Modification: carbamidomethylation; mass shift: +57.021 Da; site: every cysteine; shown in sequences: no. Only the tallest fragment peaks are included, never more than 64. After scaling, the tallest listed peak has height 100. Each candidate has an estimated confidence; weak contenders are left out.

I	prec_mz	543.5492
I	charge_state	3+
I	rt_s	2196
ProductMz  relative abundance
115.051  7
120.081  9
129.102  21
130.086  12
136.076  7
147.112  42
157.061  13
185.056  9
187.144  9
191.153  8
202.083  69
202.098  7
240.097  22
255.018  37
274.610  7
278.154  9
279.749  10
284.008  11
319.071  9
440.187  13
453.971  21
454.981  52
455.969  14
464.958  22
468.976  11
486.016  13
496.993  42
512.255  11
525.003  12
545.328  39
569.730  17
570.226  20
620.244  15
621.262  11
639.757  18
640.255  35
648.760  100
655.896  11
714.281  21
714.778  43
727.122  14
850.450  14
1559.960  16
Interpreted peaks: y12++ (648.76); b2 (202.08); y1 (147.11); y12-NH3++ (640.26); y1-H2O (129.10); y13++ (714.28); y12-H2O++ (639.76); y10++ (569.73); y11++ (620.24); y7++ (440.19); y1-NH3 (130.09); y4 (512.26); imm(F) (120.08); y2 (278.15); b2-NH3 (185.06)
Sequence: SNMGTSGDHDDSFMK
Chance of being right: 99%
Lower-ranked matches: none close
Precursor error: +0.9 ppm
Cleavages seen: 8 of 14
Neutral mass: 1627.626 Da

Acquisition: Sample origin: Homo sapiens. Digestion of the proteins employed trypsin. Precursors were fragmented using HCD.